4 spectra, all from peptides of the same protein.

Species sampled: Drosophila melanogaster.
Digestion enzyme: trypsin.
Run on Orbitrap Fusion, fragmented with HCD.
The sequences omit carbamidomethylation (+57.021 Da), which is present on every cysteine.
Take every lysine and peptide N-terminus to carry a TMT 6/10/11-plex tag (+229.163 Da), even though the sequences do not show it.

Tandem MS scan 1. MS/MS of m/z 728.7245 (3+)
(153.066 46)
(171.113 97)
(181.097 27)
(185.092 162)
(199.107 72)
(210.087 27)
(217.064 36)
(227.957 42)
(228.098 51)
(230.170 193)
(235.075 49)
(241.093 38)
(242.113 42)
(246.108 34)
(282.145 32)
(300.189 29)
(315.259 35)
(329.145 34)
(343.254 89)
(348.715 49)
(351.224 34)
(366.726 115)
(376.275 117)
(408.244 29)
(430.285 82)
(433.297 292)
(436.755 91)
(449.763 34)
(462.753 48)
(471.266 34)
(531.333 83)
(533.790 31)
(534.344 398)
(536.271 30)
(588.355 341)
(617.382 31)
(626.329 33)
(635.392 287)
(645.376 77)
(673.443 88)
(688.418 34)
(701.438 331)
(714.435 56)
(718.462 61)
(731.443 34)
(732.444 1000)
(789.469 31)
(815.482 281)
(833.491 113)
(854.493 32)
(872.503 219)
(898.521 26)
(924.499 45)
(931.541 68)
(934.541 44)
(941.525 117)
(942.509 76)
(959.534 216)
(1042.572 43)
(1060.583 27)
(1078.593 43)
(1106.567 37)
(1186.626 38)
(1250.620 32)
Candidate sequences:
#1 LSTGLNGSM[+15.9949]SGTTPTTGK, probability 99%
Explained peaks:
GL internal: 171.113
TP-H2O internal: 181.097
TP internal: 199.107
SM[+15.9949]-H2O internal: 217.064
STG-H2O internal: 228.098
whole tag: 230.170
SM[+15.9949] internal: 235.075
STG internal: 246.108
a1: 315.259
b1: 343.254
y5^2: 366.726
y1: 376.275
y6-H2O^2: 408.244
b2: 430.285
y2: 433.297
b3: 531.333
y3: 534.344
b4: 588.355
y4-H2O: 617.382
y4: 635.392
a5: 673.443
b5: 701.438
y5-H2O: 714.435
y5: 732.444
b6: 815.482
y6: 833.491
b7-H2O: 854.493
b7: 872.503
a8: 931.541
y7: 934.541
b8-H2O: 941.525
b8-NH3: 942.509
b8: 959.534
b9-CH4SO: 1042.572
y9-H2O: 1060.583
y9: 1078.593
b9: 1106.567
b11-CH4SO: 1186.626
b11: 1250.620

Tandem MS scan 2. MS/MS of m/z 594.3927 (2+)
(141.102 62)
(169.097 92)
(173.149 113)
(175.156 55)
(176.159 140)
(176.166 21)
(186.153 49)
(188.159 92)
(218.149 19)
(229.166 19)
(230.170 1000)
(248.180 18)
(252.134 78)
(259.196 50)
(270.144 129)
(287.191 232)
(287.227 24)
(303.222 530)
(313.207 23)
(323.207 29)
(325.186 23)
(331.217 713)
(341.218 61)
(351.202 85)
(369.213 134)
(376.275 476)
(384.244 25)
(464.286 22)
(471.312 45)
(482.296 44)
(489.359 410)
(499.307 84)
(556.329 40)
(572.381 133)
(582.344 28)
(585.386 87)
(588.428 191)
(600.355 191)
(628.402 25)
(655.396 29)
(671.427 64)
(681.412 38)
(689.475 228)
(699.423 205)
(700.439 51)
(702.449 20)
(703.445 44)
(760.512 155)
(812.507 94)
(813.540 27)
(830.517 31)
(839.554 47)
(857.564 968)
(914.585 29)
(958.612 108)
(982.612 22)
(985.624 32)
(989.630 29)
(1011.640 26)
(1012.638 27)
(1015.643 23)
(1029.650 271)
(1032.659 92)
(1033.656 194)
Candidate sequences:
#1 TPATVIK, probability 99%
Explained peaks:
PA-CO internal: 141.102
PA internal: 169.097
whole tag: 230.170
PAT-H2O internal: 252.134
PAT internal: 270.144
a1: 303.222
b1: 331.217
PATV internal: 369.213
y1: 376.275
a3: 471.312
PATVI internal: 482.296
y2: 489.359
b3: 499.307
b4-H2O: 582.344
p-H2O^2: 585.386
y3: 588.428
b4: 600.355
a5: 671.427
b5-H2O: 681.412
y4: 689.475
b5: 699.423
y5: 760.512
b6: 812.507
y6-H2O: 839.554
y6: 857.564

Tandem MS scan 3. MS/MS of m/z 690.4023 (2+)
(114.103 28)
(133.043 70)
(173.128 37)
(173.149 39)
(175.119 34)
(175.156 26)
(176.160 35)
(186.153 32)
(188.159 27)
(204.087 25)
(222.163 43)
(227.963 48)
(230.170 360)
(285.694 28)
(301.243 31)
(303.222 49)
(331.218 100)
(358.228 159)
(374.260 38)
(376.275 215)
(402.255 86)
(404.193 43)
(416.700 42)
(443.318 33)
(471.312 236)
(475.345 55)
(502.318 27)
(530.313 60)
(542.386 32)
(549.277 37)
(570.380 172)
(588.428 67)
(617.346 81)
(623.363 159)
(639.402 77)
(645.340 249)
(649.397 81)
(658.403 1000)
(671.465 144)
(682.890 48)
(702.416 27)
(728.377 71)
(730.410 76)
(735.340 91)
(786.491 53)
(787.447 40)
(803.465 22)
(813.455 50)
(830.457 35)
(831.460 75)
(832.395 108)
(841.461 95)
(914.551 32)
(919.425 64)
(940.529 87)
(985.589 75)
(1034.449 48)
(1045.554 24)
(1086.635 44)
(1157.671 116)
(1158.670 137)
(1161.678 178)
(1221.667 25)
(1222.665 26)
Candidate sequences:
#1 TAQDM[+15.9949]LVK, probability 99%
Explained peaks:
whole tag: 230.170
a1: 303.222
b1: 331.218
a2: 374.260
y1: 376.275
b2: 402.255
y2: 475.345
a3: 502.318
b3: 530.313
y3: 588.428
a4: 617.346
b4: 645.340
p-CH4SO^2: 658.403
y4-CH4SO: 671.465
b5-CH4SO: 728.377
y5-CH4SO: 786.491
b6-CH4SO: 841.461
y6-CH4SO: 914.551
b7-CH4SO: 940.529
y7-CH4SO: 985.589

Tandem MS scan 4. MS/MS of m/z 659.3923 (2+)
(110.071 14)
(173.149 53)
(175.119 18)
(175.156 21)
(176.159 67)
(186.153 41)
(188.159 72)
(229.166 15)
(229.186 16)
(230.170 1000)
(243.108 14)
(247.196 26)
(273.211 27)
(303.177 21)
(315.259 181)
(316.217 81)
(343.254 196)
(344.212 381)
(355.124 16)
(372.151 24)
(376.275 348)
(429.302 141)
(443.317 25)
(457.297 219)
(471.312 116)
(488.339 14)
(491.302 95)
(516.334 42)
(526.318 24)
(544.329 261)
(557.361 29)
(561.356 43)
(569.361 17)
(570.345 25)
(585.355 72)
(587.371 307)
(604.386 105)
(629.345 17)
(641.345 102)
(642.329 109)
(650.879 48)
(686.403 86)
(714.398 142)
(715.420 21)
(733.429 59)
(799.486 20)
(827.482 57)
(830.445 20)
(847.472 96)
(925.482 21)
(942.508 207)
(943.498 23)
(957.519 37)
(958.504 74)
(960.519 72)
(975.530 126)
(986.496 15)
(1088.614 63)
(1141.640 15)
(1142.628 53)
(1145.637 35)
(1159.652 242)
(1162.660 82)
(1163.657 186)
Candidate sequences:
#1 IQNELDK, probability 99%
Explained peaks:
whole tag: 230.170
a1: 315.259
b1: 343.254
QNE internal: 372.151
y1: 376.275
a2: 443.317
b2: 471.312
y2: 491.302
a3: 557.361
b3: 585.355
y3: 604.386
p-NH3^2: 650.879
a4: 686.403
b4: 714.398
y4-H2O: 715.420
y4: 733.429
a5: 799.486
b5: 827.482
y5-NH3: 830.445
y5: 847.472
b6-NH3: 925.482
b6: 942.508
y6-H2O: 957.519
y6-NH3: 958.504
y6: 975.530

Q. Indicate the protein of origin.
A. Rac GTPase-activating protein 1 (tum, Q9N9Z9).

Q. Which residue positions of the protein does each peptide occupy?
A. IQNELDK (52-58), LSTGLNGSMSGTTPTTGK (196-213), TAQDMLVK (484-491), TPATVIK (581-587).

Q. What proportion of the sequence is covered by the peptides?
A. Coverage = 40/625 residues = 6%.